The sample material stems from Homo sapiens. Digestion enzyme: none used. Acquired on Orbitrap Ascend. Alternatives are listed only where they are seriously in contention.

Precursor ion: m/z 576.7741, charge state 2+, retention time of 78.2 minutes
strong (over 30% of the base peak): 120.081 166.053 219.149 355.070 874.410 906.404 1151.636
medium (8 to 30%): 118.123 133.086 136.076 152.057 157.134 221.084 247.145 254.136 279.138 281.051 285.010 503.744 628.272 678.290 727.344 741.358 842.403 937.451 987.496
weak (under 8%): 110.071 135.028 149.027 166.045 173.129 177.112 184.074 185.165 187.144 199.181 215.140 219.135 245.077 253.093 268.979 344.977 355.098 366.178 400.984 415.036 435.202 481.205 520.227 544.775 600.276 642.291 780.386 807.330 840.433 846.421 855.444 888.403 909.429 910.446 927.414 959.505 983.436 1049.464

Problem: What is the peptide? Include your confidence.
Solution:
  FVVEHDFIM[Oxidation] (prob. 0.99)

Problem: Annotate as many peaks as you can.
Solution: 219.149 -> a2 | 906.404 -> y7 | 120.081 -> imm F | 166.053 -> y1 | 874.410 -> b7 | 987.496 -> b8 | 727.344 -> b6 | 247.145 -> b2 | 842.403 -> y7-CH4SO | 678.290 -> y5 | 279.138 -> y2 | 110.071 -> imm H | 215.140 -> y2-CH4SO | 807.330 -> y6 | 846.421 -> a7 | 959.505 -> a8 | 481.205 -> internal VEHD | 544.775 -> prec-CH4SO++ | 366.178 -> internal VEH | 253.093 -> internal HD

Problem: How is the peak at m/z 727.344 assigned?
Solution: m/z 727.344 is due to b6, that is, the first 6 residues (FVVEHD), charge 1+.

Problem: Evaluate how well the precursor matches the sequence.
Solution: The theoretical m/z is 576.7733, which gives an error of +1.3 ppm.

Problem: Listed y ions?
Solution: y1, y2, y5, y6 and y7.